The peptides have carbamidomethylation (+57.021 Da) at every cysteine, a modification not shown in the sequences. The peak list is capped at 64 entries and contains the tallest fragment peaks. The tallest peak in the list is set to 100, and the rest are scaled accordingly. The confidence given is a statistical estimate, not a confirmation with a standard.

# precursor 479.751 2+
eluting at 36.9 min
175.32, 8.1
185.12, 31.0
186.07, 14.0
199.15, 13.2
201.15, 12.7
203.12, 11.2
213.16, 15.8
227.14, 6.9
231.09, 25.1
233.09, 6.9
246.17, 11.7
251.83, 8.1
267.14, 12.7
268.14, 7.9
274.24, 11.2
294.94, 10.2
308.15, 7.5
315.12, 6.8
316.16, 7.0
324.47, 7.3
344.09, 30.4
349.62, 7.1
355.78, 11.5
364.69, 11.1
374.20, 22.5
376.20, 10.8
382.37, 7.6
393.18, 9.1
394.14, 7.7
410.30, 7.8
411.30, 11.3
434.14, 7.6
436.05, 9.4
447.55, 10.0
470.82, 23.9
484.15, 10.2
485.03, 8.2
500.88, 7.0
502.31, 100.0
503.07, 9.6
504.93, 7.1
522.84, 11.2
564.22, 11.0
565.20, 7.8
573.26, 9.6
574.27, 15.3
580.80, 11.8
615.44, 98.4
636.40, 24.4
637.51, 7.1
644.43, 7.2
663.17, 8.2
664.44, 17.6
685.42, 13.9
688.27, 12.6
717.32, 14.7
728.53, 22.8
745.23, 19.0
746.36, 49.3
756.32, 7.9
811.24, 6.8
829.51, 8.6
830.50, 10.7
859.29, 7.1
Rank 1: DDLLQQAR (high, 99%)
PTMs: none | Formula: C39H67N13O15 | Intensity explained: 42% | From protein: E3 ubiquitin-protein ligase AMFR (Amfr, Q9R049) | Location: 587-594 | Stretches of unproven order: A7-R8
Assigned peaks:
a2: 203.12
b2-H2O: 213.16
b2: 231.09
y2: 246.17
y4²⁺: 251.83
y5²⁺: 308.15
a3: 316.16
b3: 344.09
y3: 374.20
parent-H2O²⁺: 470.82
y4: 502.31
y5: 615.44
a6: 685.42
y6: 728.53
a7: 756.32

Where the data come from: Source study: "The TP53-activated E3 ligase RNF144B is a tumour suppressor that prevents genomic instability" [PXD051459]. The material is from Mus musculus. Sample conditions: material: oncogene-expressing (E1A, HRas G12V) mouse embryonic fibroblasts; genotype: control shRNA (Renilla); medium: DMEM with 10% FBS. Cleaved with trypsin. MS2 spectra: HCD, acquired on Orbitrap Eclipse. Fragment m/z values are accurate only to about 0.5.